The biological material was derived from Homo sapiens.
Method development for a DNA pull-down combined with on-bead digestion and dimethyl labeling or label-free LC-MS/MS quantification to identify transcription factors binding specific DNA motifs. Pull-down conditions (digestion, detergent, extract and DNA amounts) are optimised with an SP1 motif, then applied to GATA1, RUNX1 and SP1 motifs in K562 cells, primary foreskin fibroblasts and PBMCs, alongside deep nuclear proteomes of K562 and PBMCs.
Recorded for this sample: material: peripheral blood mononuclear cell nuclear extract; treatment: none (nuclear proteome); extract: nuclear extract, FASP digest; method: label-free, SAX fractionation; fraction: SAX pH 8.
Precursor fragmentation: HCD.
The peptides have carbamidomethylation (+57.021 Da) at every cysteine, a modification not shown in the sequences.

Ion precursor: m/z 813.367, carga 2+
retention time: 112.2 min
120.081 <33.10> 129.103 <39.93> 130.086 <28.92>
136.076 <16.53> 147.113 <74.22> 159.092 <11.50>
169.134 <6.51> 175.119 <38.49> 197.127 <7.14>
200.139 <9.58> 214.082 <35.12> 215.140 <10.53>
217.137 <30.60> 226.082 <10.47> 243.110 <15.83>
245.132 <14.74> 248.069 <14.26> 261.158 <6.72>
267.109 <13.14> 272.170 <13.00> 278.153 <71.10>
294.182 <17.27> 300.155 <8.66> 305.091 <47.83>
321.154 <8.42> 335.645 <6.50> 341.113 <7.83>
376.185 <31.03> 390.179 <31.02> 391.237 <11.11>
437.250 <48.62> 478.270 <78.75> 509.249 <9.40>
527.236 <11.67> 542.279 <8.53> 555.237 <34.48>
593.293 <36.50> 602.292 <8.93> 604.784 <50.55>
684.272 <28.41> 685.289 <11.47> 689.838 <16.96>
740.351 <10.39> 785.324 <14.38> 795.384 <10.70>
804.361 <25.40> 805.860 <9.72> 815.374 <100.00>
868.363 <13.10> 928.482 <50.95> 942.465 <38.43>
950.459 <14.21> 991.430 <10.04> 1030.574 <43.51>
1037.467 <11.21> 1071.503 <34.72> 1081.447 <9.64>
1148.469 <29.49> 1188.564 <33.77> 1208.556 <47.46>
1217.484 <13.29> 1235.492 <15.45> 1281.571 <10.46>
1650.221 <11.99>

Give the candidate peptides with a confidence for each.
SCGIHETTFN[+0.9840]SIMK
Reliability: high, 99%
Alternative assignments: n/a

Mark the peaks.
120.081 (immonium F) | 129.103 (y1-H2O) | 130.086 (y1-NH3) | 147.113 (y1) | 217.137 (int IM-CO) | 245.132 (int IM) | 248.069 (b2) | 267.109 (int HE) | 278.153 (y2) | 305.091 (b3) | 391.237 (y3) | 478.270 (y4) | 527.236 (a5) | 555.237 (b5) | 593.293 (y5) | 604.784 (y10++) | 684.272 (b6) | 689.838 (y12++) | 785.324 (b7) | 804.361 (p-H2O++) | 868.363 (b8-H2O) | 942.465 (y8) | 1071.503 (y9) | 1148.469 (b10) | 1208.556 (y10) | 1217.484 (b11-H2O) | 1235.492 (b11)